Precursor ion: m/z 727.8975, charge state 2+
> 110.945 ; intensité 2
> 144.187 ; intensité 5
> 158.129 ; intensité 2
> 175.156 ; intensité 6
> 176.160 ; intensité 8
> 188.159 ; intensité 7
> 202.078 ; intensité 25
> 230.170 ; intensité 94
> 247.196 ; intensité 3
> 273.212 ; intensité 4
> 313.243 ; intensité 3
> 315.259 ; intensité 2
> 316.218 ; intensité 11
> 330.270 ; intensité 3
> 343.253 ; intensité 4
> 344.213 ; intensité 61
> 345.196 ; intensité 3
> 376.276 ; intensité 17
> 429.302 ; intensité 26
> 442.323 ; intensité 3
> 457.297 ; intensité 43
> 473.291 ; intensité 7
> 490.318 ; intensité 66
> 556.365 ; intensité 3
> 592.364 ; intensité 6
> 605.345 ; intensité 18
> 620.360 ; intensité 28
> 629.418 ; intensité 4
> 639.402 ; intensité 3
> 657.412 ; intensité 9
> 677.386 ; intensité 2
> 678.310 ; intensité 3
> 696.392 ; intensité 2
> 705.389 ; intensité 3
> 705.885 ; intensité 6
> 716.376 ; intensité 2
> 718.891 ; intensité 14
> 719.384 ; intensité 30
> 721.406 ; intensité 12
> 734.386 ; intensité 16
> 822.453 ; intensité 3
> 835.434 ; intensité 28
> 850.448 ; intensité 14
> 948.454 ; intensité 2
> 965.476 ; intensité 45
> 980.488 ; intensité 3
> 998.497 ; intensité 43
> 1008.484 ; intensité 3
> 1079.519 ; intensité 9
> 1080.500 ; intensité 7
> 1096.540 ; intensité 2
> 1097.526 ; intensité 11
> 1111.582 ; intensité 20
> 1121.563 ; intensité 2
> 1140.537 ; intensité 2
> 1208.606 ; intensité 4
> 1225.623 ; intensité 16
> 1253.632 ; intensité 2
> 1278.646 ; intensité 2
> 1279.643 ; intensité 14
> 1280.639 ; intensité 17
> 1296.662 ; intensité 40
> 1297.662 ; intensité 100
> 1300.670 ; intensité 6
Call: (tmt)-NIYTEDNK(tmt)
Confidence: firm
Modifications: a TMT 6/10/11-plex tag on the N-terminus and a TMT 6/10/11-plex tag on K8 | Chemical formula: C58[13C]8H105N13[15N]2O21 | Share of listed intensity explained: 64% | Bonds covered: 7 of 7 | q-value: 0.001 | Stretches of unproven order: none
Ion assignments:
> 110.945 ; intensité 2 (unknown)
> 144.187 ; intensité 5 (unknown)
> 158.129 ; intensité 2 (unknown)
> 175.156 ; intensité 6 (unknown)
> 176.160 ; intensité 8 (unknown)
> 188.159 ; intensité 7 (unknown)
> 202.078 ; intensité 25 (unknown)
> 230.170 ; intensité 94 (tag ion)
> 247.196 ; intensité 3 (unknown)
> 273.212 ; intensité 4 (unknown)
> 313.243 ; intensité 3 (unknown)
> 315.259 ; intensité 2 (unknown)
> 316.218 ; intensité 11 (a1)
> 330.270 ; intensité 3 (unknown)
> 343.253 ; intensité 4 (unknown)
> 344.213 ; intensité 61 (b1)
> 345.196 ; intensité 3 (unknown)
> 376.276 ; intensité 17 (y1)
> 429.302 ; intensité 26 (a2)
> 442.323 ; intensité 3 (unknown)
> 457.297 ; intensité 43 (b2)
> 473.291 ; intensité 7 (y2-17)
> 490.318 ; intensité 66 (y2)
> 556.365 ; intensité 3 (unknown)
> 592.364 ; intensité 6 (a3)
> 605.345 ; intensité 18 (y3)
> 620.360 ; intensité 28 (b3)
> 629.418 ; intensité 4 (unknown)
> 639.402 ; intensité 3 (unknown)
> 657.412 ; intensité 9 (unknown)
> 677.386 ; intensité 2 (unknown)
> 678.310 ; intensité 3 (unknown)
> 696.392 ; intensité 2 (unknown)
> 705.389 ; intensité 3 (unknown)
> 705.885 ; intensité 6 (unknown)
> 716.376 ; intensité 2 (y4-18)
> 718.891 ; intensité 14 (p-18^2)
> 719.384 ; intensité 30 (p-17^2)
> 721.406 ; intensité 12 (b4)
> 734.386 ; intensité 16 (y4)
> 822.453 ; intensité 3 (a5)
> 835.434 ; intensité 28 (y5)
> 850.448 ; intensité 14 (b5)
> 948.454 ; intensité 2 (b6-17)
> 965.476 ; intensité 45 (b6)
> 980.488 ; intensité 3 (y6-18)
> 998.497 ; intensité 43 (y6)
> 1008.484 ; intensité 3 (unknown)
> 1079.519 ; intensité 9 (b7)
> 1080.500 ; intensité 7 (unknown)
> 1096.540 ; intensité 2 (unknown)
> 1097.526 ; intensité 11 (unknown)
> 1111.582 ; intensité 20 (y7)
> 1121.563 ; intensité 2 (unknown)
> 1140.537 ; intensité 2 (unknown)
> 1208.606 ; intensité 4 (unknown)
> 1225.623 ; intensité 16 (unknown)
> 1253.632 ; intensité 2 (unknown)
> 1278.646 ; intensité 2 (unknown)
> 1279.643 ; intensité 14 (unknown)
> 1280.639 ; intensité 17 (unknown)
> 1296.662 ; intensité 40 (unknown)
> 1297.662 ; intensité 100 (unknown)
> 1300.670 ; intensité 6 (unknown)

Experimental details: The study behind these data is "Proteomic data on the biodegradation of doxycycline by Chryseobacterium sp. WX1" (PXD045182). Sample organism: Chryseobacterium sp. P567. The protein sample was treated with trypsin for digestion. Peptides were fragmented with HCD and the spectra were recorded on Orbitrap Exploris 480.